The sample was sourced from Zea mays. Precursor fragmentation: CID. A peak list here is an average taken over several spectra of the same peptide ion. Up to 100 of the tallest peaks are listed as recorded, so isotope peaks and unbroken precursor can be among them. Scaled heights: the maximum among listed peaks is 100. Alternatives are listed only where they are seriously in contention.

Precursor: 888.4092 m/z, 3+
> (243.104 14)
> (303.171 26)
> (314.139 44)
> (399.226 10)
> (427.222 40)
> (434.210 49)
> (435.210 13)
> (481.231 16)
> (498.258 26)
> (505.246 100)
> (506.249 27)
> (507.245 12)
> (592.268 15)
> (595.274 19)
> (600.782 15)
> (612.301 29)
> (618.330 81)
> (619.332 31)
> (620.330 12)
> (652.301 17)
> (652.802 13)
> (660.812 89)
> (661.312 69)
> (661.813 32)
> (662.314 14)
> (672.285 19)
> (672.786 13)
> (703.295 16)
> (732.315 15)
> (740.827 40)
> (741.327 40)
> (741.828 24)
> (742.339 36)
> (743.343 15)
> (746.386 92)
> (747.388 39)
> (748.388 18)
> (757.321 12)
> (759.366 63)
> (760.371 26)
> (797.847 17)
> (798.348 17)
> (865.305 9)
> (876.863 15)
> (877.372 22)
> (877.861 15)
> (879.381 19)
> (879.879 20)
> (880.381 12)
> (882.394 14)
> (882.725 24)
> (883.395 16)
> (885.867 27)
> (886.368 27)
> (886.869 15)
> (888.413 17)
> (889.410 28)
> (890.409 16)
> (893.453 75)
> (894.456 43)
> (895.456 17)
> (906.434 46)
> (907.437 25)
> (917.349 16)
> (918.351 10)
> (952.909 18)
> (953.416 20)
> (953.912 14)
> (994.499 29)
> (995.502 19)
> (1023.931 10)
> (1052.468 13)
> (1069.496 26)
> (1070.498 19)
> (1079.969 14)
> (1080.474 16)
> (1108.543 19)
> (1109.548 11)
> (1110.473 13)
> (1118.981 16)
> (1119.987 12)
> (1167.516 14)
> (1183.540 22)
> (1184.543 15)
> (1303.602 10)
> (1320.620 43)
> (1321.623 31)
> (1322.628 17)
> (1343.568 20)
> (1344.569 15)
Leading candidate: NAGAIANFFYNC[Carbamidomethyl]PDNTFQIAMAGR (prob. 0.99)
Modified residues: carbamidomethylation on C12
Chemical formula: C117H171N33O35S2
Theoretical neutral mass: 2662.2057 Da
Backbone bonds with an ion: 18 of 23
Ions assigned:
m/z 505.25: y5
m/z 746.39: y7
m/z 660.81: y12 2+
m/z 618.33: y6
m/z 893.45: y8
m/z 661.31: y12 2+ isotope
m/z 759.37: b8
m/z 434.21: y4
m/z 906.43: b9
m/z 314.14: b4
m/z 894.46: y8 isotope
m/z 1320.62: y12
m/z 741.33: y13 2+ isotope
m/z 740.83: y13 2+
m/z 427.22: b5
m/z 747.39: y7 isotope
m/z 742.34: y13 2+ 3rd isotope
m/z 661.81: y12 2+ 2nd isotope
m/z 619.33: y6 isotope
m/z 1321.62: y12 isotope
m/z 994.50: y9
m/z 612.30: b7
m/z 506.25: y5 isotope
m/z 1069.50: b10
m/z 760.37: b8 isotope
m/z 303.17: y3
m/z 498.26: b6
m/z 907.44: b9 isotope
m/z 882.73: parent-NH3 3+
m/z 741.83: y13 2+ 2nd isotope
m/z 1183.54: b11
m/z 953.42: y16 2+ isotope
m/z 1343.57: b12
m/z 879.88: y15 2+ isotope
m/z 879.38: y15 2+
m/z 1070.50: b10 isotope
m/z 1108.54: y10
m/z 995.50: y9 isotope
m/z 595.27: b7-NH3
m/z 748.39: y7 2nd isotope
m/z 952.91: y16 2+
m/z 798.35: y14 2+ isotope
m/z 895.46: y8 2nd isotope
m/z 797.85: y14 2+
m/z 1322.63: y12 2nd isotope
m/z 652.30: y12-NH3 2+
m/z 703.30: internal-PDNTFQ
m/z 481.23: b6-NH3
m/z 1118.98: y19 2+
m/z 1344.57: b12 isotope
m/z 1184.54: b11 isotope
m/z 732.32: y13-NH3 2+
m/z 953.91: y16 2+ 2nd isotope
m/z 243.10: b3
m/z 662.31: y12 2+ 3rd isotope
m/z 882.39: parent-H2O 3+
m/z 1110.47: y19-NH3 2+
m/z 652.80: y12-NH3 2+ isotope
m/z 435.21: y4 isotope
m/z 1052.47: b10-NH3
m/z 620.33: y6 2nd isotope
m/z 507.25: y5 2nd isotope
m/z 880.38: y15 2+ 2nd isotope
m/z 1109.55: y10 isotope
m/z 399.23: a5
m/z 1303.60: y12-NH3